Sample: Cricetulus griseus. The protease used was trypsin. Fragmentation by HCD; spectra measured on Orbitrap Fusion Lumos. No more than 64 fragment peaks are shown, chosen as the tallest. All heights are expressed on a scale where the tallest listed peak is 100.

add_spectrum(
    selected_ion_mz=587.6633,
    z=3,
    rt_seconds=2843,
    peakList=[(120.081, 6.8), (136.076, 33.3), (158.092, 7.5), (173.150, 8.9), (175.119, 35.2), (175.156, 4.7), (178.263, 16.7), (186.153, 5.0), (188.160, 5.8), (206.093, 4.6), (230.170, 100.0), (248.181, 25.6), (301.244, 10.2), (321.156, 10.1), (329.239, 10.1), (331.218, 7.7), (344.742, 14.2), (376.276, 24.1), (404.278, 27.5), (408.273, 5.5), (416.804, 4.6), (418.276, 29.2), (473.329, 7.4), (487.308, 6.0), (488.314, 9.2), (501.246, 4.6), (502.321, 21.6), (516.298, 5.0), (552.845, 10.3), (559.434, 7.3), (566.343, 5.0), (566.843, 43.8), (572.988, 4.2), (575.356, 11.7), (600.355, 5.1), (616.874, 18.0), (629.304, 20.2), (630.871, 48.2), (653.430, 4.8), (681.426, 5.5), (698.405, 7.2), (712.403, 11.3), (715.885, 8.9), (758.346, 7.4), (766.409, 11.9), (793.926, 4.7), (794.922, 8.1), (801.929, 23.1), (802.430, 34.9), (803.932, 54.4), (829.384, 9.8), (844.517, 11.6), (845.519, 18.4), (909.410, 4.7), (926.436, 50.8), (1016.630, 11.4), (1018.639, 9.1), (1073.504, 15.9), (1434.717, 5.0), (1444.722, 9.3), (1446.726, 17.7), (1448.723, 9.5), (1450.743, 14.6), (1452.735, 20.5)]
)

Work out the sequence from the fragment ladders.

The precursor m/z of 587.6633 at charge 3+ translates to a neutral mass of 1759.968 Da.

y ladder as read from the C-terminus, with water plus a proton (19.018) as the base:
y1 175.119: +156.101 = R
y3 501.246: +326.127 = tentatively Y + Y
y4 629.304: +128.058 = Q
y5 758.346: +129.042 = E
y6 829.384: +71.038 = A
y7 926.436: +97.052 = P
y8 1073.504: +147.068 = F
What is left from the last y ion to MH+: 687.47 = a gap, perhaps K(+229.16) + T, after taking off the terminal +229.16

Reading, N- to C-terminus: <687.47>FPAEQ<326.127>R (unresolved stretches are given as masses).

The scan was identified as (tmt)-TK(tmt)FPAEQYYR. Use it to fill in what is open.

687.47 Da is (tmt)-TK(tmt), whose residues add up to 687.469.
326.127 Da is YY, whose residues add up to 326.127.
The peptide's calculated mass is 1759.966 Da.

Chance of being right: 99%
Labelled peaks:
imm(F): 120.081
imm(Y): 136.076
y1-NH3: 158.092
y1: 175.119
whole tag: 230.170
y2-NH3: 321.156
b1: 331.218
b2^2+: 344.742
b3^2+: 418.276
y3: 501.246
b5^2+: 502.321
b6^2+: 566.843
y4: 629.304
b7^2+: 630.871
b8^2+: 712.403
y9^2+: 715.885
y5: 758.346
y6: 829.384
y7-NH3: 909.410
y7: 926.436
y8: 1073.504